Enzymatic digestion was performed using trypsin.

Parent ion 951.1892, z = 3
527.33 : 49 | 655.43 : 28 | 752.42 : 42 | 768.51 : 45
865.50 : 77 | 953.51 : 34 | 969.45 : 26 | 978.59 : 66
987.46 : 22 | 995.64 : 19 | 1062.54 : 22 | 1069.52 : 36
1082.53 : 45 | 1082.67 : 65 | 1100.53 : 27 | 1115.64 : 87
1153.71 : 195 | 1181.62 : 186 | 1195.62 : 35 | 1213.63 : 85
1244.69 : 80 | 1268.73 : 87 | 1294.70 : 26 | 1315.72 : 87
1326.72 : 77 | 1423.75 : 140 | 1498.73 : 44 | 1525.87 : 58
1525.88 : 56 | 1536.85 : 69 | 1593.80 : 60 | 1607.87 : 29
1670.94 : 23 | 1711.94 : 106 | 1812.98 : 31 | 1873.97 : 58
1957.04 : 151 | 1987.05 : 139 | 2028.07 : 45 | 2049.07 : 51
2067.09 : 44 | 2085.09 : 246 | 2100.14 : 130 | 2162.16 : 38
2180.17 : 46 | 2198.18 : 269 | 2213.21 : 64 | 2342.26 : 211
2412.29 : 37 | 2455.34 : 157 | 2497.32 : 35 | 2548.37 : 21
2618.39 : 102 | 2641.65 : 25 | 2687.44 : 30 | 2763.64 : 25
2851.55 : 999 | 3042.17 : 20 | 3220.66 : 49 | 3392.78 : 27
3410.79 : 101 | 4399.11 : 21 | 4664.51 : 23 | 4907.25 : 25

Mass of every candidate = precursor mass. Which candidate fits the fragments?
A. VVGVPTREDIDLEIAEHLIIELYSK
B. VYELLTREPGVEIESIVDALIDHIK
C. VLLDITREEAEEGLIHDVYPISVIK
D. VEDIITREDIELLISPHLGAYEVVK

Choice A (VVGVPTREDIDLEIAEHLIIELYSK). Tally of matched b and y ions: 20 for A, 1 for B, 1 for C and 0 for D.

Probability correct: 99%
Interpreted peaks: y6 752.42; y7 865.50; b9 953.51; y8 978.59; y9 1115.64; b11 1181.62; y10 1244.69; b12 1294.70; y11 1315.72; b13 1423.75; b15 1607.87; y14 1670.94; b17 1873.97; b18 1987.05; b19 2100.14; b20 2213.21; b21 2342.26; b22 2455.34; y21 2497.32; b23 2618.39; b24-H2O 2687.44; p 2851.55